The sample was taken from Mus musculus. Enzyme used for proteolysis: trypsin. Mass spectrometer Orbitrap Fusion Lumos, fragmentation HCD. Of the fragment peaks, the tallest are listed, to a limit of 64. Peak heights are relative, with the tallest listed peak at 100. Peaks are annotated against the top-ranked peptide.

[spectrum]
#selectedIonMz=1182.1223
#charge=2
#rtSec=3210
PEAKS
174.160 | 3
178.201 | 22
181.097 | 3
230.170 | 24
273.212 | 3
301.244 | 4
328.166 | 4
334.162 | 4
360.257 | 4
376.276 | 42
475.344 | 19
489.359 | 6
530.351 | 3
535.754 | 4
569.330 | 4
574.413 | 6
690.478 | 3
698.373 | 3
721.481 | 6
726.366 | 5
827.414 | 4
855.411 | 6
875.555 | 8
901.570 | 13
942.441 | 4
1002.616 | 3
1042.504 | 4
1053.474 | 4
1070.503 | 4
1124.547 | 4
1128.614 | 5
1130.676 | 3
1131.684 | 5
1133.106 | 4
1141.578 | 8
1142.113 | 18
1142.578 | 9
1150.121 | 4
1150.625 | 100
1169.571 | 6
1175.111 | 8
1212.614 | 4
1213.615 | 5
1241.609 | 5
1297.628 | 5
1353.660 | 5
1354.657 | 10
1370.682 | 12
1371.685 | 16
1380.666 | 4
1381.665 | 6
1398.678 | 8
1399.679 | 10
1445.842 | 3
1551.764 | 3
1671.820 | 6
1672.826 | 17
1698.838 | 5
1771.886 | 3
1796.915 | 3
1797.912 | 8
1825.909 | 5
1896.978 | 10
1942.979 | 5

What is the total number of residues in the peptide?
It has 19 residues.

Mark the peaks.
y1 +K(+229.16) at 376.28, y2 +V at 475.34, y3 +V at 574.41, y4 +F at 721.48, b6 at 726.37, b7 +E at 855.41, b8 +S at 942.44, b9 +Q at 1070.50, b9²⁺ at 535.75, b10 +V at 1169.57, b12 +AG at 1297.63, b13 +T at 1398.68, y6-CH4SO at 901.57, y7-CH4SO at 1002.62, y9-CH4SO at 1130.68, y15-NH3 at 1896.98, b3-NH3 at 334.16, b9-NH3 at 1053.47, b13-H2O at 1380.67, a6 at 698.37, a7 at 827.41, a9 at 1042.50, a10 at 1141.58, a13 at 1370.68, p-CH4SO²⁺ at 1150.12, intact tag at 230.17, y9-CH4SO M+1 at 1131.68, a10 M+1 at 1142.58, a13 M+1 at 1371.69, b13-H2O M+1 at 1381.67, b13 M+1 at 1399.68

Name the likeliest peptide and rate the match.
1) RGHVFEESQVAGTPM(+15.99)FVVK(+229.16) 95%